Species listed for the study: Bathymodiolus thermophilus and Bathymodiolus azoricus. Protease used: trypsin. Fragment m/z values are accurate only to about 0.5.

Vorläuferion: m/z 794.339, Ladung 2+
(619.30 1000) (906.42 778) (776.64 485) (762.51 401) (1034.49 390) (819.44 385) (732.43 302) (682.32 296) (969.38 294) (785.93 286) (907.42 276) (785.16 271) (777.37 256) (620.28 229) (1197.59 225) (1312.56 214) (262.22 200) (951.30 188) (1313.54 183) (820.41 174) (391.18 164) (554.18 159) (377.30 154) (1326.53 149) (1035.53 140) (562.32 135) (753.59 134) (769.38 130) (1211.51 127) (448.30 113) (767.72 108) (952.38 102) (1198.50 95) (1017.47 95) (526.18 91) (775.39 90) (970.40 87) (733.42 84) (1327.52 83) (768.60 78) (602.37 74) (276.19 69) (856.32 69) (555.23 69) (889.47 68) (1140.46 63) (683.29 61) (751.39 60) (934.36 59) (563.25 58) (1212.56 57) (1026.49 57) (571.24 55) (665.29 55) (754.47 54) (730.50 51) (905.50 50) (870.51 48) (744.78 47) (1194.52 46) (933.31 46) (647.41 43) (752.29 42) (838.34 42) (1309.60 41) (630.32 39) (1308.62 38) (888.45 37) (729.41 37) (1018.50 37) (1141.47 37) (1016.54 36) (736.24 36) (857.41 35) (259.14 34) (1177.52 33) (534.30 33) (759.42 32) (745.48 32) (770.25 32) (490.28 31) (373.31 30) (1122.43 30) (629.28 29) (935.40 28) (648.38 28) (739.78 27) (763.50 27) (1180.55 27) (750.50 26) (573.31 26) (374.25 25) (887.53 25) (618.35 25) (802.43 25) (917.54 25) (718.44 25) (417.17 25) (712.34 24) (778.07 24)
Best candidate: M[Oxidation]QDYQSSLGNADSR, probability 0.99
Intensity explained: 71%; Backbone bonds with an ion: 11 of 13; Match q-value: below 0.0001
Peak identities: 262.22 = y2 | 377.30 = y3 | 448.30 = y4 | 562.32 = y5 | 619.30 = y6 | 732.43 = y7 | 819.44 = y8 | 906.42 = y9 | 1034.49 = y10 | 1197.59 = y11 | 1312.56 = y12 | 276.19 = b2 | 391.18 = b3 | 554.18 = b4 | 682.32 = b5 | 769.38 = b6 | 856.32 = b7 | 969.38 = b8 | 1026.49 = b9 | 1140.46 = b10 | 1211.51 = b11 | 1326.53 = b12 | 602.37 = y6-NH3 | 802.43 = y8-NH3 | 888.45 = y9-H2O | 889.47 = y9-NH3 | 1016.54 = y10-H2O | 1017.47 = y10-NH3 | 1180.55 = y11-NH3 | 259.14 = b2-NH3 | 665.29 = b5-NH3 | 751.39 = b6-H2O | 838.34 = b7-H2O | 1122.43 = b10-H2O | 1194.52 = b11-NH3 | 1308.62 = b12-H2O | 1309.60 = b12-NH3 | 526.18 = a4 | 785.16 = prec-H2O²⁺ | 555.23 = b4 M+1 | 563.25 = y5 M+1 | 620.28 = y6 M+1 | 683.29 = b5 M+1 | 733.42 = y7 M+1 | 770.25 = b6 M+1 | 820.41 = y8 M+1 | 857.41 = b7 M+1 | 907.42 = y9 M+1 | 970.40 = b8 M+1 | 1018.50 = y10-NH3 M+1 | 1035.53 = y10 M+1 | 1141.47 = b10 M+1 | 1198.50 = y11 M+1 | 1212.56 = b11 M+1 | 1313.54 = y12 M+1 | 1327.52 = b12 M+1